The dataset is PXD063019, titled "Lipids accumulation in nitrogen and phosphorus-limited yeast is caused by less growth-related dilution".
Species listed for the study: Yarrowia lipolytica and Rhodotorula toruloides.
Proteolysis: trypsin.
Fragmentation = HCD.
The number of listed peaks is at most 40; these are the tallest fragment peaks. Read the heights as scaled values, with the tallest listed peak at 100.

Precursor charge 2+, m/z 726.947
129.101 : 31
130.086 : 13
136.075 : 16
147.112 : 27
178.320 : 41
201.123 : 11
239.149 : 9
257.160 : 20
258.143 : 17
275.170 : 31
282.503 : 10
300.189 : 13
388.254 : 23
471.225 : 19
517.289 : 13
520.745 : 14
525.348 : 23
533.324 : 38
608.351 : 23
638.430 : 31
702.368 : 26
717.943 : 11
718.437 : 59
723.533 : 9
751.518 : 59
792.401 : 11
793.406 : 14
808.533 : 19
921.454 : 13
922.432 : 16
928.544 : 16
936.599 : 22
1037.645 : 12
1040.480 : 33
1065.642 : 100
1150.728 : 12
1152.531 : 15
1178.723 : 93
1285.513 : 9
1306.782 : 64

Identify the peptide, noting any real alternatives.
RVVGILLGQELQK, probability 99%

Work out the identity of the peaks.
147.112 is y1 +K, 275.170 is y2 +Q, 388.254 is y3 +L, 517.289 is y4 +E, 702.368 is y6 +GQ, 928.544 is y8 +LL, 525.348 is b5, 638.430 is b6 +L, 751.518 is b7 +L, 808.533 is b8 +G, 936.599 is b9 +Q, 1065.642 is b10 +E, 533.324 is b10²⁺, 1178.723 is b11 +L, 1306.782 is b12 +Q, 129.101 is y1-H2O, 130.086 is y1-NH3, 257.160 is y2-H2O, 258.143 is y2-NH3, 239.149 is b2-NH3, 1037.645 is a10, 1150.728 is a11, 717.943 is parent-H2O²⁺, 718.437 is parent-NH3²⁺

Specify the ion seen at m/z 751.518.
The peak at m/z 751.518 is the ion b7, which here means the first 7 residues (RVVGILL), charge 1+.

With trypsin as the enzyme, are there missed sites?
1; cleavage was missed after R1.